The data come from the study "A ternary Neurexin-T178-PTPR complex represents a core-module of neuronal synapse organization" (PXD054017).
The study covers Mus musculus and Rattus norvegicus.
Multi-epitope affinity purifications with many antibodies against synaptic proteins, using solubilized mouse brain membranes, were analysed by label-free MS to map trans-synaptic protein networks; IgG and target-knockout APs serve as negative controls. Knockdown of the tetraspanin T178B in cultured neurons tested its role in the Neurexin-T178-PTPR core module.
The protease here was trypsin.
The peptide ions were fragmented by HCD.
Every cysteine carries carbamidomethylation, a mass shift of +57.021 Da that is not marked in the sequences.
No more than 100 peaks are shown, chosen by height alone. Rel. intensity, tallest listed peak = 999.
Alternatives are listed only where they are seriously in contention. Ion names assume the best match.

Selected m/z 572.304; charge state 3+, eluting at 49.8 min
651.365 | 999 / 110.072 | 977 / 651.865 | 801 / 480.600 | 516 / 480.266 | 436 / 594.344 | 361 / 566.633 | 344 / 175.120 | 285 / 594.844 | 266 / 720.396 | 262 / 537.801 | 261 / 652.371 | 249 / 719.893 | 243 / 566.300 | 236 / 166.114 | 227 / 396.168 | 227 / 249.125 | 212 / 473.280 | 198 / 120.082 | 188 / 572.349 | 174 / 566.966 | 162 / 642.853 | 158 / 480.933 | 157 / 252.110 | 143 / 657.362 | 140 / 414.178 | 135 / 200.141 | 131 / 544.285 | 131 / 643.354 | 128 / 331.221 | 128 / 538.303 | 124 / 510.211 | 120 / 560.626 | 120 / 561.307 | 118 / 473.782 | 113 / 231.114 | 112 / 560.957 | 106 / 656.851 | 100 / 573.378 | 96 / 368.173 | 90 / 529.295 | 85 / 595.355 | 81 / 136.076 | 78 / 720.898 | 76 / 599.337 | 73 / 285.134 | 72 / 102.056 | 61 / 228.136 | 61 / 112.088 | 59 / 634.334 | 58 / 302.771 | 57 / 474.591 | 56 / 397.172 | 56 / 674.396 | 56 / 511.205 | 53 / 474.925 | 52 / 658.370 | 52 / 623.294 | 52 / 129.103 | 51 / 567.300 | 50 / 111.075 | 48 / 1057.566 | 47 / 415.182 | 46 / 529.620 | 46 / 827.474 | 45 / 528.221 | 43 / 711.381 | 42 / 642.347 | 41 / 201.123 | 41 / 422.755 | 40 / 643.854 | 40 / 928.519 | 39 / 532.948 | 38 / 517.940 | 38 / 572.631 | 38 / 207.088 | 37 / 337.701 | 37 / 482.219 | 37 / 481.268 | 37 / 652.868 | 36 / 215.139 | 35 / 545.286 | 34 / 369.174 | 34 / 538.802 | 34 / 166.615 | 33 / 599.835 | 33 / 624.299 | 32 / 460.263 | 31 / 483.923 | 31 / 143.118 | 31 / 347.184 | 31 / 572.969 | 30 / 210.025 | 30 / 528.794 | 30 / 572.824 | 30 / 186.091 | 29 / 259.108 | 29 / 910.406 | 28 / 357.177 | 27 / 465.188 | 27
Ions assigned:
ion	m/z
y_1 +R	175.120
y_2 +R	331.221
y_2^2	166.114
y_3 +E	460.263
y_4 +T	561.307
y_5 +I	674.396
y_5^2	337.701
y_7^2 +GI	422.755
y_8^2 +T	473.280
y_9^2 +E	537.801
y_10^2 +I	594.344
y_11^2 +N	651.365
y_12^2 +H	719.893
y_12^3	480.266
b_3 +EFH	414.178
b_4 +N	528.221
y_4-17	544.285
y_5-17	657.362
y_7-17	827.474
y_8-17	928.519
y_9-17	1057.566
y_9-18^2	528.794
y_11-17^2	642.853
y_12-17^2	711.381
b_2-18	259.108
b_3-18	396.168
b_4-18	510.211
b_5-18	623.294
b_8-18	910.406
a_1	102.056
a_2	249.125
prec-18^3	566.300
prec-17^3	566.633
int(NI-28)	200.141
int(IT)	215.139
int(NI)	228.136
int(HN)	252.110
int(FH)	285.134
int(NIE)	357.177
immonium H	110.072
immonium R-17	112.088
immonium F	120.082
immonium H 13C	111.075
y_2^2 13C	166.615
b_3-18 13C	397.172
b_3 13C	415.182
y_8^2 13C	473.782
y_12^3 13C	480.600
y_12^3 13C2	480.933
y_12^3 13C3	481.268
y_9^2 13C	538.303
y_9^2 13C2	538.802
y_4-17 13C	545.286
prec-17^3 13C	566.966
prec-17^3 13C2	567.300
y_10^2 13C	594.844
b_5-18 13C	624.299
y_11-17^2 13C	643.354
y_11-17^2 13C2	643.854
y_11^2 13C	651.865
y_11^2 13C2	652.371
y_11^2 13C3	652.868
y_5-17 13C	658.370
y_12^2 13C	720.396
y_12^2 13C2	720.898
Best hit: EFHNIETGIITERR [99%]
Modified residues: none
Elemental formula: C74H119N23O24
Calculated mass: 1713.8798 Da
Bonds covered: 11 of 13
Precursor neutral mass: 1713.890 Da